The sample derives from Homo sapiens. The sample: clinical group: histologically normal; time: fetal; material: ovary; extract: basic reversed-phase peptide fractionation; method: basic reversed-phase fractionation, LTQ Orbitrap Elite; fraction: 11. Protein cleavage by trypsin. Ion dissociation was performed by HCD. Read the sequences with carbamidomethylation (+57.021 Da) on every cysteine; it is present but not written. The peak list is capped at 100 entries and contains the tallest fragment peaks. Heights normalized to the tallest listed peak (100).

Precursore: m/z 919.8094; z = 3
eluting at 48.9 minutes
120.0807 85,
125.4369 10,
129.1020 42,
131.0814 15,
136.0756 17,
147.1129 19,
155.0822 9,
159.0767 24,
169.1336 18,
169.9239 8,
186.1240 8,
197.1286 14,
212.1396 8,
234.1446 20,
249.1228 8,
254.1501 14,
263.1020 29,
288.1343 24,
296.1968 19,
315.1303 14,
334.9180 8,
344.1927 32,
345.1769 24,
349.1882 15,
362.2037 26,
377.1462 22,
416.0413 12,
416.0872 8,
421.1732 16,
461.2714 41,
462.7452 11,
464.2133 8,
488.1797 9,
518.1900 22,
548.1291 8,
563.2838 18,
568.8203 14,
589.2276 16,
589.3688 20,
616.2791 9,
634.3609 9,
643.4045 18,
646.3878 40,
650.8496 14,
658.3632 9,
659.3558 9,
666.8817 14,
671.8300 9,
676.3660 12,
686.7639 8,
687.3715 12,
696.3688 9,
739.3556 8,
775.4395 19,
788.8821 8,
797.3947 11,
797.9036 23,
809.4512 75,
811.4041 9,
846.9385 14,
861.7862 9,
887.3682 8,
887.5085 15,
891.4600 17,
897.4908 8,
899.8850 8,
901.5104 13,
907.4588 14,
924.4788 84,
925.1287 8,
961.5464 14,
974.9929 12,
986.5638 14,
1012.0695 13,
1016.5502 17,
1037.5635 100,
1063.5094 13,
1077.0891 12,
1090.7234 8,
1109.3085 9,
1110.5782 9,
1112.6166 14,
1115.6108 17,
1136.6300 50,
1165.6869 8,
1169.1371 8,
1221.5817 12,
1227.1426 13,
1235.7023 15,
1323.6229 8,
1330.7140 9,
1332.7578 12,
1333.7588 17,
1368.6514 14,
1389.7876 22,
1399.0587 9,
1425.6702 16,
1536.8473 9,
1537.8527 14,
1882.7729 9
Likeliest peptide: GTFDNAETKKEFGPVVIDYGKVQSK
Confidence in the match: secure
Calculated mass: 2756.4021 Da | Bond coverage: 19 of 24 | Precursor neutral mass: 2756.406 Da | Order not shown by the fragments: G1-T2, F3-D4, N5-E7, K10-E11
Explained peaks: 120.0807 [imm(F)] | 129.1020 [y1-H2O] | 131.0814 [a2] | 136.0756 [imm(Y)] | 147.1129 [y1] | 155.0822 [internal GP] | 159.0767 [b2] | 169.1336 [internal PV-CO] | 186.1240 [internal GK] | 197.1286 [internal PV] | 234.1446 [y2] | 249.1228 [internal TF] | 254.1501 [internal GPV] | 263.1020 [internal FD] | 288.1343 [b3-H2O] | 296.1968 [internal PVV] | 315.1303 [internal NAE] | 344.1927 [y3-H2O] | 345.1769 [y3-NH3] | 349.1882 [internal YGK] | 362.2037 [y3] | 377.1462 [internal FDN] | 421.1732 [b4] | 461.2714 [y4] | 462.7452 [y8²⁺] | 464.2133 [internal DYGK] | 518.1900 [b5-NH3] | 568.8203 [y10²⁺] | 589.2276 [b6-NH3] | 589.3688 [y5] | 646.3878 [y6] | 658.3632 [y12-NH3²⁺] | 666.8817 [y12²⁺] | 687.3715 [internal PVVIDY] | 809.4512 [y7] | 811.4041 [b15²⁺] | 897.4908 [y16²⁺] | 907.4588 [y8-NH3] | 924.4788 [y8] | 961.5464 [y17²⁺] | 974.9929 [b18²⁺] | 1012.0695 [y18²⁺] | 1037.5635 [y9] | 1136.6300 [y10] | 1169.1371 [y21²⁺] | 1221.5817 [b11] | 1235.7023 [y11] | 1332.7578 [y12] | 1333.7588 [y12+i] | 1368.6514 [b12] | 1389.7876 [y13] | 1425.6702 [b13] | 1536.8473 [y14] | 1537.8527 [y14+i]